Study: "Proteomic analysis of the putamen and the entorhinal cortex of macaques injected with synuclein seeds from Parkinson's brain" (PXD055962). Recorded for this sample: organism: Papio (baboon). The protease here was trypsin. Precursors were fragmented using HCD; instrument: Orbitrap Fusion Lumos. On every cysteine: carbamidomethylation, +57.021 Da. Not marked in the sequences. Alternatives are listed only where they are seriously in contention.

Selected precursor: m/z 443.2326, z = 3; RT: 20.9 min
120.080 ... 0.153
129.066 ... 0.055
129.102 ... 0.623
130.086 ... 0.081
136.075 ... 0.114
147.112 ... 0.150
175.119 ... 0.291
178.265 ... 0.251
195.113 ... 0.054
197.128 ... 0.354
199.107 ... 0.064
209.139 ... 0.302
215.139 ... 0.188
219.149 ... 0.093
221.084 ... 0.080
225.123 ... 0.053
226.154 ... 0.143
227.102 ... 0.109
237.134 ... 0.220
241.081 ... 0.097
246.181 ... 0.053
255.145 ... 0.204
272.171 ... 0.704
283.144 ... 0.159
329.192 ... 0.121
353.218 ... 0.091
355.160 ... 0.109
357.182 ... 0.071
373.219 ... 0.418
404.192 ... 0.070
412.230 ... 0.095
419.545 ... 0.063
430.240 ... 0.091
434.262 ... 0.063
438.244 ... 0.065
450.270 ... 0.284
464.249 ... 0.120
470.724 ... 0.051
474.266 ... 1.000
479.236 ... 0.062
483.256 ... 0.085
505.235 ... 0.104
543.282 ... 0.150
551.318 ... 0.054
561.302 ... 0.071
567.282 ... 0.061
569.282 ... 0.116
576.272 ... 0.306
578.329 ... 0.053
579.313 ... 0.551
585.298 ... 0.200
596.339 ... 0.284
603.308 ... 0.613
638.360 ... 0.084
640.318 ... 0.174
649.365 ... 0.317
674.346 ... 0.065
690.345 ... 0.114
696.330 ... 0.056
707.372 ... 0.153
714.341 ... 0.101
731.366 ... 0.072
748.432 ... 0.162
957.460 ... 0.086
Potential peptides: {"ELKPEQETTPR": 0.99}
Modifications: none
Chemical formula: C56H94N16O21
Precursor mass error: -1.5 ppm
Intensity explained: 51%
Cleavages seen: 8 of 10
From protein: Erythrocyte membrane protein band 4.1 like 1 (EPB41L1, A0A2I3M5V1)
Location: 481-491
Observed mass: 1326.676 Da
Peak labels: y4 = 474.266 | y2 = 272.171 | y5 = 603.308 | b5-18 = 579.313 | y3 = 373.219 | y1 = 175.119 | b4-18 = 450.270 | y2-17 = 255.145 | y5-18 = 585.298 | a2 = 215.139 | b6-18 = 707.372 | y9^2 = 543.282 | int(KP) = 226.154 | int(PE) = 227.102 | int(PEQ) = 355.160 | y6-17 = 714.341 | b3-18 = 353.218 | y8 = 957.460 | int(KPEQ) = 483.256 | y6 = 731.366 | y6-18^2 = 357.182 | int(TP) = 199.107 | y8^2 = 479.236 | b2-18 = 225.123 | y8-17^2 = 470.724